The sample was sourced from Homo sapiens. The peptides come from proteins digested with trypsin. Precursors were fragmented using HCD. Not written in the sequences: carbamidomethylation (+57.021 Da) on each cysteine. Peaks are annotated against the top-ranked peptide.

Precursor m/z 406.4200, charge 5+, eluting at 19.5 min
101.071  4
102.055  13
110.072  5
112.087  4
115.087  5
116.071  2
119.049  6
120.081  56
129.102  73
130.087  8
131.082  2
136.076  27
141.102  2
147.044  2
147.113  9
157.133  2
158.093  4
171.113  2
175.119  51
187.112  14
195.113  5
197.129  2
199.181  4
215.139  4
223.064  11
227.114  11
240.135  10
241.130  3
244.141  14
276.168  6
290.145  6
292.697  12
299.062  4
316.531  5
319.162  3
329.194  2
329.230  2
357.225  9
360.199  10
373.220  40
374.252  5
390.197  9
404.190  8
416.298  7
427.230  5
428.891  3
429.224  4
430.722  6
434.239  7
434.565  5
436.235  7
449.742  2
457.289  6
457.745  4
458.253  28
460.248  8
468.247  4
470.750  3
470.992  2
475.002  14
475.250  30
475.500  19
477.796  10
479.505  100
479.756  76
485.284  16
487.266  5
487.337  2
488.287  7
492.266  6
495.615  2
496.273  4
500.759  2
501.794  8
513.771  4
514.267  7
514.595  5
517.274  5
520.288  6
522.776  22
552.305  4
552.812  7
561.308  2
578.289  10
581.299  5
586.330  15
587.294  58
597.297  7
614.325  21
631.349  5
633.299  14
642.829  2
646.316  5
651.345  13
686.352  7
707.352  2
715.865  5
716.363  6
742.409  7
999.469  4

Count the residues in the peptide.
Its length is 16 residues.

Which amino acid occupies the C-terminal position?
Arginine, symbol R.

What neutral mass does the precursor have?
2027.064 Da, the result of (m/z minus 1.00728) times 5.

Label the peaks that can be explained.
y1 175.119, y2 290.145, y3 404.190, y4 517.274, y5 646.316, y7(2+) 458.253, y8(2+) 522.776, y9(2+) 587.294, y10(2+) 651.345, y10(3+) 434.565, y11(2+) 715.865, b3 357.225, y1-NH3 158.093, y7-NH3(2+) 449.742, y8-H2O(2+) 513.771, y8-NH3(2+) 514.267, y9-H2O(2+) 578.289, y10-NH3(2+) 642.829, y11-NH3(2+) 707.352, a3 329.230, internal SRLQ 485.284, Imm-Q 101.071, Imm-E 102.055, Imm-R-NH3 112.087, y11(2+) M+1 716.363

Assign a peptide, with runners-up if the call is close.
LSRLQEKEELRELNDR 0.90

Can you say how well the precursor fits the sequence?
m/z (calc) = 406.4225; error = -6.1 ppm.

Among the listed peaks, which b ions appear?
b3.

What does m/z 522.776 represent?
m/z 522.776 is identified as y8(2+), representing the last 8 residues (ELRELNDR), charge 2+.